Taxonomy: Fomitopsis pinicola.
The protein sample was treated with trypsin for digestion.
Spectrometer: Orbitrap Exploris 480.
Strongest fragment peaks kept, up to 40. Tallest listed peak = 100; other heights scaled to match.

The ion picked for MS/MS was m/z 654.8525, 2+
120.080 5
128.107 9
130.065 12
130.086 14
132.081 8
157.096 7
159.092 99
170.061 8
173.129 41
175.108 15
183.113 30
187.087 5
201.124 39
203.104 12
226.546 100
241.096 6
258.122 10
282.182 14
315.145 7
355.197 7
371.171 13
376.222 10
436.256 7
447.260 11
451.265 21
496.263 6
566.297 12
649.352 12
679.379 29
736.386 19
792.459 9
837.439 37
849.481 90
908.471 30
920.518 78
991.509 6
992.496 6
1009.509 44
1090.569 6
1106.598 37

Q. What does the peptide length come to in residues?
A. A total of 11 residues.

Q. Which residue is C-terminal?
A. Arginine (R).

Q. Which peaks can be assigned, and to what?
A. 159.092 is imm. W; 175.108 is a2; 203.104 is b2; 258.122 is int. WA; 315.145 is int. WAG; 371.171 is b3-H2O; 451.265 is y3; 566.297 is y4; 679.379 is y5; 792.459 is y6; 849.481 is y7; 920.518 is y8; 1106.598 is y9

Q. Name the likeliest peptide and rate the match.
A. TTWAGLLDYLR
Posterior probability: 0.99
Other candidates: none

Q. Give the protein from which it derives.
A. Methyltransferase type 11 domain-containing protein (FOMPIDRAFT_1118218, S8FMF8, Fomitopsis schrenkii), residues 233 to 243.

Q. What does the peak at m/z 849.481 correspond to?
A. Assignment for m/z 849.481: y7, i.e. the last 7 residues (GLLDYLR), charge 1+.

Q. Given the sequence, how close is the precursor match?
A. The expected m/z is 654.8510, making the error +2.3 ppm.